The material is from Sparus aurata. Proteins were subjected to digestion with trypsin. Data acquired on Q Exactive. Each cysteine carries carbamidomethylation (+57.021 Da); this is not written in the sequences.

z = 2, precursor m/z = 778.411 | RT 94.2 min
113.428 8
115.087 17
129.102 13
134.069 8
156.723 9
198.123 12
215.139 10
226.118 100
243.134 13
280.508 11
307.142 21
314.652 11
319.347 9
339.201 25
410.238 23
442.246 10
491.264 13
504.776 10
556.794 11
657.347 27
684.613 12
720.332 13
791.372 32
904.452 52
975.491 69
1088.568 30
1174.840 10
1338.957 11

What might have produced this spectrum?
LEPQIALANDLACK (confidence 0.99)

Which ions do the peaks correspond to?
[(226.118, "internal-PQ"), (975.491, "y9"), (904.452, "y8"), (791.372, "y7"), (1088.568, "y10"), (657.347, "y12++"), (339.201, "internal-PQI"), (410.238, "internal-PQIA"), (307.142, "y2"), (491.264, "y4"), (720.332, "y6"), (243.134, "b2"), (129.102, "y1-H2O"), (198.123, "internal-PQ-CO"), (215.139, "a2")]

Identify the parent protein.
Perilipin (PLIN2, A0A671YVB0), residues 72 to 85.

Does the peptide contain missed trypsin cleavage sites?
None were missed.